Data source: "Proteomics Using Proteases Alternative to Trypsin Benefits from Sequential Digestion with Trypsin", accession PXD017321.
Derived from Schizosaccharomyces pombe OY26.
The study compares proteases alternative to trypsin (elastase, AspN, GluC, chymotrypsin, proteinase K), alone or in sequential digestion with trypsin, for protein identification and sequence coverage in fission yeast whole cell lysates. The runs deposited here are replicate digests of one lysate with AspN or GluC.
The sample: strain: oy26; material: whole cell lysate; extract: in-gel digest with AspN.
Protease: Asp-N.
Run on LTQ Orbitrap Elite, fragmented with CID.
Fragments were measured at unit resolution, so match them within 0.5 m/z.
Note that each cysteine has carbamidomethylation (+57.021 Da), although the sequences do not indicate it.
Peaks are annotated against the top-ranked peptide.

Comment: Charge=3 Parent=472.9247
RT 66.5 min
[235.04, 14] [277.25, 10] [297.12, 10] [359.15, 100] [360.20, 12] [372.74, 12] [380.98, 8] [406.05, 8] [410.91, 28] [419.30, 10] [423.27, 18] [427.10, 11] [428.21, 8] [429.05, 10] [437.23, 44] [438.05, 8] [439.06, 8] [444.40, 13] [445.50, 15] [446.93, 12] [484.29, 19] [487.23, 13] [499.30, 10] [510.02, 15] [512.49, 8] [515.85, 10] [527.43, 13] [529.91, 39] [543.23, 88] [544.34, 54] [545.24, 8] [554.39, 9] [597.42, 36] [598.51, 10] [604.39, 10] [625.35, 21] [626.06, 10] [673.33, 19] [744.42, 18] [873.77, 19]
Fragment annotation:
- 359.15: y3
- 360.20: y3 M+1
- 372.74: b6(2+)
- 410.91: y7(2+)
- 437.23: b7(2+)
- 484.29: b4
- 487.23: y4
- 529.91: b9(2+)
- 597.42: b5
- 598.51: b5 M+1
- 673.33: y6
- 744.42: b6
Top hit: DRVILFEGQPSR - confident, 99%
Monoisotopic mass: 1415.7521 Da; Protein match: Translation initiation factor rli1 (rli1, O60102); Position in protein: 524-535; Order taken from the database: D1-I4, P10-R12